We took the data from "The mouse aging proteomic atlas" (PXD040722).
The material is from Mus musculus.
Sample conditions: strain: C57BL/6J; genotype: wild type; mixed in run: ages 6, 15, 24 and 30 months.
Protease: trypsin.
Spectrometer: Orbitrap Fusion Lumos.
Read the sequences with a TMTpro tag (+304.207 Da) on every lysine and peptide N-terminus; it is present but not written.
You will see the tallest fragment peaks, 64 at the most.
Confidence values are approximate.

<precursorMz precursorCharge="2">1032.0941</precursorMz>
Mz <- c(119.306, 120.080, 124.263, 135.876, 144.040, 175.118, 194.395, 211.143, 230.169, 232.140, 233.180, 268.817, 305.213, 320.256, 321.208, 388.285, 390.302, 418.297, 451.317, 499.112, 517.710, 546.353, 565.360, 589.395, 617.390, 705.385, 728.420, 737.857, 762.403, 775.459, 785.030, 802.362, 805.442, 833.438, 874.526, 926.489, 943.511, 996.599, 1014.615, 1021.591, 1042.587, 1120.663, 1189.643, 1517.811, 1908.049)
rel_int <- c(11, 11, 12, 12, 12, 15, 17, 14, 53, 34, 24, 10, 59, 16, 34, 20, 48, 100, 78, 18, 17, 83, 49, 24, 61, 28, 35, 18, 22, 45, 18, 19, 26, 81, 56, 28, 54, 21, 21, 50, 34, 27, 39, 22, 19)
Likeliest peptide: LQAGTVFVNTYNK (prob. 0.99)
PTMs: only the fixed ones; Chemical formula: C82[13C]14H153N19[15N]4O26; Calculated mass: 2062.1708 Da; Error: +1.4 ppm; Explained intensity: 60%; Cleavages seen: 10 of 12; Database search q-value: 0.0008; Protein match: Cytosolic 10-formyltetrahydrofolate dehydrogenase (Aldh1l1, Q8R0Y6); Location: 853-865; Organism: Mus musculus; Precursor neutral mass: 2062.174 Da; Order taken from the database: G4-T5, N9-T10
Peak annotations: 418.297 = b1; 546.353 = b2; 451.317 = y1; 617.390 = b3; 305.213 = tag ion; 874.526 = b6; 943.511 = y5; 1021.591 = b7; 565.360 = y2; 390.302 = a1; 775.459 = b5; 1189.643 = y7; 728.420 = y3; 1042.587 = y6; 926.489 = y5-17; 1120.663 = b8; 589.395 = a3; 1517.811 = y11; 120.080 = immonium F